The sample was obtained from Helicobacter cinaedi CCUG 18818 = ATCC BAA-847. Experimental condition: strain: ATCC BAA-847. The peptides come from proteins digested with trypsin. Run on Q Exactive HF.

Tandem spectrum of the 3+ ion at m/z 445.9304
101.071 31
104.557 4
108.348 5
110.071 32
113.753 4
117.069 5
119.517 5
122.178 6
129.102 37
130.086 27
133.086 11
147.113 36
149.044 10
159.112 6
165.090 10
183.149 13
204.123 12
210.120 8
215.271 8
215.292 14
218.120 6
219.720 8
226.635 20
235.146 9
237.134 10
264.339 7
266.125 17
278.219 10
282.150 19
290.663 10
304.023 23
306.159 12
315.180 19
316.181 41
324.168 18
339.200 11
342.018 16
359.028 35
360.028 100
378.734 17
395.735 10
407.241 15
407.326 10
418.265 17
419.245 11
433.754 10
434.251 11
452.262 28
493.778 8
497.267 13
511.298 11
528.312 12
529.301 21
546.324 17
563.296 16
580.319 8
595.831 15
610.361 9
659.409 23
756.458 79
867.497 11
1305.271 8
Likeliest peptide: KSVHQPLQTGIK
Estimated confidence: 0.99
Calculated monoisotopic mass: 1334.7670 Da | Error: +1.7 ppm | Bond coverage: 8 of 11 | Protein: ATP synthase subunit alpha (atpA, A0AAI8MN17) | Location: 142-153 | Species: Helicobacter cinaedi | Stretches of unproven order: K1-V3, G10-I11
Interpreted peaks: {"y1": 147.113, "y3^2+": 159.112, "y4": 418.265, "y5": 546.324, "y6": 659.409, "y7": 756.458, "y7^2+": 378.734, "y9^2+": 511.298, "b4": 452.262, "b4^2+": 226.635, "b5": 580.319, "b5^2+": 290.663, "b7^2+": 395.735, "y1-18": 129.102, "y1-17": 130.086, "y5-18": 528.312, "y5-17": 529.301, "y8-17": 867.497, "y8-18^2+": 433.754, "y11-17^2+": 595.831, "b4-18": 434.251, "b4-17^2+": 218.120, "b5-17": 563.296, "b5-17^2+": 282.150, "internal VH": 237.134, "internal HQ": 266.125, "internal SVH": 324.168, "internal QPL": 339.200, "immonium Q": 101.071, "immonium H": 110.071}